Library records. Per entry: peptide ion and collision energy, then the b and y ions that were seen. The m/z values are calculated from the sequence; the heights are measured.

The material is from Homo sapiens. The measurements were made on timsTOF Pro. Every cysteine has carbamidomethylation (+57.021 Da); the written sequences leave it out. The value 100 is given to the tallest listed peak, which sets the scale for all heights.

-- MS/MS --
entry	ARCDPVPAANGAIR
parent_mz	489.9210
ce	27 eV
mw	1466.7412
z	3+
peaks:
252.11|100 b4++
385.22|53 y8++
388.18|48 b3
398.69|35 b7++
416.26|55 y4
503.20|66 b4
530.30|27 y5
600.26|76 b5
601.34|45 y6
672.38|49 y7
699.32|66 b6
769.43|51 y8
796.38|61 b7
867.41|47 b8

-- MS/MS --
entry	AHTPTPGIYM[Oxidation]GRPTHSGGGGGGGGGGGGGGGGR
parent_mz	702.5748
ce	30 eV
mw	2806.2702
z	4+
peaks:
209.10|63 b2
310.15|55 b3
574.27|71 y8
688.31|64 y10
833.38|100 y22++
860.91|77 b16++
916.40|81 y14

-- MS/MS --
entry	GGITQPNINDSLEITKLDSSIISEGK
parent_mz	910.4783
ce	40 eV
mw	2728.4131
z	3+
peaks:
228.13|54 b3
329.18|80 b4
420.21|65 y4
457.24|100 b5
533.29|44 y5
639.35|54 y12++
646.38|15 y6
668.34|38 b7
695.89|41 y13++
733.41|24 y7
781.42|35 b8
820.44|32 y8
917.99|27 y17++
935.47|69 y9
955.50|42 b18++
975.01|60 y18++
1031.55|68 y19++
1048.55|35 y10
1088.57|27 y20++
1137.10|49 y21++
1201.13|71 y22++
1251.65|55 y23++

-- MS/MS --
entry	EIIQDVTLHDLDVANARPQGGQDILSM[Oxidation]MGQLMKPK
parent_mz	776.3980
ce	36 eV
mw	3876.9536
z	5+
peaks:
243.13|85 b2
244.17|71 y2
356.22|67 b3
372.26|60 y3
372.73|7 y6++
466.76|65 y8++
484.28|52 b4
503.30|33 y4
540.27|40 y9++
583.79|64 y10++
616.39|8 y5
640.33|48 y11++
696.85|100 b12++
698.37|26 b6
744.44|48 y6
801.47|62 y7
932.51|39 y8
1066.04|36 y19++
1079.54|42 y9
1166.57|37 y10
1243.64|27 y23++
1279.66|19 y11

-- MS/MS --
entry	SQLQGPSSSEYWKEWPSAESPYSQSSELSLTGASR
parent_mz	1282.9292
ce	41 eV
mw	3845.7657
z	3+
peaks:
262.15|43 y2
329.18|100 b3
390.21|82 y4
457.24|50 b4
491.26|35 y5
604.34|39 y6
691.37|28 y7
698.35|45 b7
791.89|64 y15++
804.46|37 y8
835.41|67 y16++
935.44|51 y18++
1001.45|24 b10
1020.53|22 y10
1027.49|61 y20++
1089.49|32 b19++
1133.01|47 b20++
1235.62|95 y12
1249.10|58 y23++
1414.13|45 b25++

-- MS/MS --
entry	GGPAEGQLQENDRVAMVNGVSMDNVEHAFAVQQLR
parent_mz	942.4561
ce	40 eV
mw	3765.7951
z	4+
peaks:
212.10|30 b3
283.14|52 b4
412.18|59 b5
416.26|22 y3
469.20|33 b6
535.30|24 y9++
544.32|55 y4
597.26|41 b7
599.82|22 y10++
643.39|20 y5
649.35|8 y11++
676.81|17 b13++
706.38|100 y12++
710.35|26 b8
714.43|61 y6
726.35|49 b14++
761.87|28 b15++
763.89|42 y13++
827.39|22 b16++
829.41|25 y14++
838.41|32 b9
861.49|91 y7
872.93|45 y15++
876.92|23 b17++
922.46|15 y16++
932.53|44 y8
933.94|19 b18++
950.97|28 y17++
962.45|16 b19++
967.45|11 b10
1007.99|48 y18++
1011.99|17 b20++
1055.50|33 b21++
1057.53|46 y19++
1069.59|29 y9
1121.02|15 b22++
1123.05|20 y20++
1158.56|24 y21++
1198.63|15 y10
1208.10|27 y22++
1235.56|13 b24++
1285.09|25 b25++
1297.70|5 y11
1411.74|15 y12
1522.72|14 b15
1653.76|13 b16

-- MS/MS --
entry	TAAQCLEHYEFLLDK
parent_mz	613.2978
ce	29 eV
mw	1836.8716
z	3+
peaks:
262.14|37 y2
372.19|44 b4
375.22|54 y3
456.21|54 b8++
464.24|63 y7++
488.31|42 y4
532.22|61 b5
532.77|69 y8++
537.74|98 b9++
597.30|42 y9++
635.38|24 y5
645.30|49 b6
653.84|44 y10++
733.85|100 y11++
764.42|35 y6
788.88|40 b13++
797.88|55 y12++
833.40|75 y13++
868.92|56 y14++
927.48|41 y7
1064.54|62 y8
1193.58|29 y9
1203.51|6 b10
1306.67|25 y10

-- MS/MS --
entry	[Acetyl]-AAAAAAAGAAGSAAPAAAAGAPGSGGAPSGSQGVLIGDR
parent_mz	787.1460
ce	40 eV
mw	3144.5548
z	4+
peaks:
256.13|35 b3
327.17|48 b4
347.17|32 y3
398.20|90 b5
429.25|42 y8++
460.25|15 y4
469.24|61 b6
540.28|66 b7
573.34|79 y5
593.31|100 y12++
597.30|85 b8
628.83|47 y13++
657.34|42 y14++
668.34|35 b9
672.40|40 y6
729.43|36 y7
739.37|74 b10
796.39|63 b11
806.41|59 y18++
857.48|36 y8
870.44|44 y20++
883.43|13 b12
944.52|44 y9
954.46|15 b13
1001.54|55 y10
1088.57|27 y11
1185.62|38 y12
1256.66|27 y13
1313.68|21 y14